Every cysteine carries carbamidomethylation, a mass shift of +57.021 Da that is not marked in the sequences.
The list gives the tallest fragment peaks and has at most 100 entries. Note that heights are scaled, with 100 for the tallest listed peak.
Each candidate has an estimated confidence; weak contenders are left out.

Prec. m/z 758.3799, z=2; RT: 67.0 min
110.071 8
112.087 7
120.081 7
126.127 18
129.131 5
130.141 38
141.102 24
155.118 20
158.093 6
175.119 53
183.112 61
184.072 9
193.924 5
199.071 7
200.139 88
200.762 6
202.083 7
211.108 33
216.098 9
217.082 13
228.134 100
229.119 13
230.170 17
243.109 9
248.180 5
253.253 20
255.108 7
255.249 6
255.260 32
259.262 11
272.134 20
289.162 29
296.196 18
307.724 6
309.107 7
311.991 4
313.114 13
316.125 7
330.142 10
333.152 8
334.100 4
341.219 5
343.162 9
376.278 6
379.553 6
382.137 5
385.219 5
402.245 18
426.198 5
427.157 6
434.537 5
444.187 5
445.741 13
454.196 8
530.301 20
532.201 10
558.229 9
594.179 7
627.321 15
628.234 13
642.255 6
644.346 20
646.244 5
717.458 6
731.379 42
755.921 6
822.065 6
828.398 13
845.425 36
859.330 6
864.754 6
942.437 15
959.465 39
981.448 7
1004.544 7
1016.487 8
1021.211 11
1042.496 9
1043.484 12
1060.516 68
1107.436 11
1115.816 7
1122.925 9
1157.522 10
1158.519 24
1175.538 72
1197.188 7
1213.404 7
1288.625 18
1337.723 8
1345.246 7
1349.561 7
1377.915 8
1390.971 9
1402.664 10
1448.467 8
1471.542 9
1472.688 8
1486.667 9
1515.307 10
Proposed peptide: INIDTNNSNQINR
Probability: 0.99
Other candidates: -
Mods: none; Calculated mass: 1514.7437 Da; Matched intensity: 58%; Bond coverage: 12 of 12; From protein: Striatin 1/3/4 (MGAL_10B040147, A0A8B6GH05); Protein positions: 670-682; Stretches of unproven order: none
Explained peaks: 112.087 is Imm-R-NH3 | 158.093 is y_1-NH3 | 175.119 is y_1 | 184.072 is internal-NS-H2O | 199.071 is internal-DT-H2O | 200.139 is a_2 | 202.083 is internal-NS | 211.108 is b_2-NH3 | 216.098 is internal-TN | 217.082 is internal-DT | 228.134 is b_2 | 229.119 is internal-ID | 243.109 is internal-NQ | 272.134 is y_2-NH3 | 289.162 is y_2 | 316.125 is internal-NNS | 330.142 is internal-TNN | 341.219 is b_3 | 343.162 is internal-NID | 385.219 is y_3-NH3 | 402.245 is y_3 | 530.301 is y_4 | 627.321 is y_5-NH3 | 644.346 is y_5 | 731.379 is y_6 | 828.398 is y_7-NH3 | 845.425 is y_7 | 942.437 is y_8-NH3 | 959.465 is y_8 | 1042.496 is y_9-H2O | 1043.484 is y_9-NH3 | 1060.516 is y_9 | 1157.522 is y_10-H2O | 1158.519 is y_10-NH3 | 1175.538 is y_10 | 1288.625 is y_11 | 1402.664 is y_12

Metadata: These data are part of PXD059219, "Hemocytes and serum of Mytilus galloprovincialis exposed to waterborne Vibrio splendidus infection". Source organism: Mytilus galloprovincialis. Conditions of this sample: run type: fraction series; material: hemocytes; tmt mix: 5 control and 5 Vibrio splendidus infected pools; fraction: high pH fraction 1. The peptides come from proteins digested with trypsin. What were the spectra measured on? LTQ Orbitrap Elite.